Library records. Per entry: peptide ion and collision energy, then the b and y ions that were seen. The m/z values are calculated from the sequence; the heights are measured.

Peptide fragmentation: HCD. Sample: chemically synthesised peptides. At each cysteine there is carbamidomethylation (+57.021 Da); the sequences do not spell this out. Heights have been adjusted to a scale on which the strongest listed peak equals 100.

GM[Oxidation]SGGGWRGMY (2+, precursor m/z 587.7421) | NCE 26
182.081|18 y1+
205.064|37 b2+
292.096|11 b3+
313.122|2 y2+
349.118|2 b4+
370.143|1 y3+
403.174|1 b8++
406.139|1 b5+
431.685|1 b9++
485.714|3 y9++
497.205|8 b10++
526.244|6 y4+
559.231|4 y10++
649.240|1 b7+
712.324|5 y5+
769.345|10 y6+
805.341|4 b8+
826.366|20 y7+
862.362|3 b9+
883.388|33 y8+
970.420|100 y9+
993.403|9 b10+

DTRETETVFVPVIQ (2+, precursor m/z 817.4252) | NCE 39
147.076|100 y1+
217.082|2 b2+
260.160|98 y2+
359.229|2 y3+
373.183|5 b3+
417.185|3 b7++
456.282|37 y4+
466.720|2 b8++
502.226|3 b4+
540.254|1 b9++
555.350|2 y5+
603.273|3 b5+
732.316|11 b6+
833.364|17 b7+
932.432|37 b8+
1079.500|61 b9+
1178.569|24 b10+
1275.622|3 b11+
1374.690|7 b12+
1487.774|1 b13+

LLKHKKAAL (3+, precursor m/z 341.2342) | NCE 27
132.102|14 y1+
203.139|6 y2+
334.216|25 y6++
398.264|44 y7++
402.271|8 y4+
445.800|23 b8++
454.806|100 y8++
530.366|16 y5+
667.425|36 y6+

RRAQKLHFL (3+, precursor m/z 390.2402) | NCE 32
132.102|10 y1+
157.108|5 b2++
256.656|3 b4++
279.170|26 y2+
313.210|2 b2+
320.704|21 b5++
377.246|8 b6++
384.247|6 b3+
428.756|6 y7++
445.775|100 b7++
512.305|8 b4+
519.309|9 b8++
640.400|5 b5+
657.408|2 y5+
753.484|16 b6+

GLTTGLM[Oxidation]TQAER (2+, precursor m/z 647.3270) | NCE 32
171.113|38 b2+
175.119|21 y1+
272.160|30 b3+
304.162|13 y2+
373.208|5 b4+
375.199|26 y3+
430.230|3 b5+
432.716|8 y7++
461.227|5 y8++
503.257|24 y4+
511.750|22 y9++
543.314|2 b6+
562.274|9 y10++
604.305|67 y5+
690.349|1 b7+
751.340|66 y6+
864.424|26 y7+
921.446|100 y8+
1022.494|46 y9+
1123.541|23 y10+

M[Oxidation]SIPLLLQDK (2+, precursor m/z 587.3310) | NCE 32
147.113|1 y1+
235.075|31 b2+
262.140|4 y2+
348.159|50 b3+
390.198|8 y3+
413.755|13 y7++
445.212|1 b4+
470.297|1 y8++
503.282|13 y4+
558.296|1 b5+
616.366|11 y5+
671.380|3 b6+
729.451|5 y6+
784.464|2 b7+
826.503|100 y7+
939.587|5 y8+
1026.619|2 y9+

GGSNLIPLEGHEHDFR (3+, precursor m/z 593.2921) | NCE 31
115.050|1 b2+
175.119|7 y1+
202.082|6 b3+
316.125|1 b4+
322.187|11 y2+
420.691|1 y6++
429.209|8 b5+
437.214|5 y3+
449.202|4 y7++
513.723|9 y8++
542.293|1 b6+
570.265|8 y9++
574.273|6 y4+
618.791|100 y10++
675.333|26 y11++
703.316|7 y5+
731.875|3 y12++
832.413|4 y14++
897.396|9 y7+
1026.439|8 y8+
1139.523|1 y9+
1236.576|4 y10+

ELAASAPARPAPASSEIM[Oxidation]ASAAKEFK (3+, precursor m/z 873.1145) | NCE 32
147.113|17 y1+
243.134|100 b2+
294.181|35 y2+
314.171|66 b3+
385.208|16 b4+
423.224|22 y3+
472.240|13 b5+
499.752|16 y9++
551.319|29 y4+
556.294|11 y10++
622.356|23 y5+
693.393|15 y6+
753.881|13 b16++
780.425|59 y7+
851.462|60 y8+
875.938|18 y17++
998.494|49 b21++
998.498|49 y9+
1035.558|38 b11+
1038.033|76 y20++
1073.552|41 y21++
1111.582|22 y10+
1117.068|80 y22++
1152.586|55 y23++
1188.105|48 y24++
1414.688|13 y13+
1506.755|17 b16+

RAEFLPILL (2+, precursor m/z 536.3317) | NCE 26
132.102|5 y1+
245.186|34 y2+
309.174|3 b5++
357.700|37 b6++
414.242|5 b7++
455.323|6 y4+
470.784|3 b8++
617.341|36 b5+
827.477|100 b7+
940.561|14 b8+

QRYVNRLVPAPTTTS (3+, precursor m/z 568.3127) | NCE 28
106.050|14 y1+
207.098|25 y2+
285.167|1 b2+
308.145|3 y3+
409.225|1 b6++
465.767|1 b7++
506.246|5 y5+
515.301|20 b8++
563.828|2 b9++
599.346|100 b10++
647.873|1 b11++
661.342|2 b5+
674.336|2 y7+
698.396|52 b12++
748.920|63 b13++
799.444|18 b14++

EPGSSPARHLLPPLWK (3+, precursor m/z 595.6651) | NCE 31
147.113|27 y1+
227.103|2 b2+
320.694|15 y5++
333.192|25 y2+
446.276|2 y3+
458.188|1 b5+
502.308|2 y8++
516.765|1 b10++
543.329|16 y4+
573.307|2 b11++
580.359|2 y9++
615.877|2 y10++
621.833|1 b12++
640.382|100 y5+
664.404|37 y11++
670.359|1 b13++
707.919|17 y12++
751.436|6 y13++
753.466|15 y6+
779.946|25 y14++
819.941|1 b15++
828.473|1 y15++
866.550|3 y7+
1145.606|2 b11+

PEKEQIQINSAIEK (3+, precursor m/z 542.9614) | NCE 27
147.113|19 y1+
227.103|11 b2+
276.155|18 y2+
306.653|5 b5++
331.179|3 y6++
355.198|8 b3+
363.195|26 b6++
387.721|4 y7++
389.239|7 y3+
427.224|38 b7++
451.751|7 y8++
460.277|8 y4+
483.766|17 b8++
484.240|10 b4+
508.293|3 y9++
540.788|8 b9++
547.309|30 y5+
584.304|6 b10++
612.299|20 b5+
619.822|9 b11++
661.352|88 y6+
676.364|3 b12++
700.891|27 y12++
725.383|20 b6+
740.886|4 b13++
765.412|33 y13++
774.436|100 y7+
853.441|17 b7+
902.494|43 y8+
966.525|5 b8+
1015.578|5 y9+
1238.638|4 b11+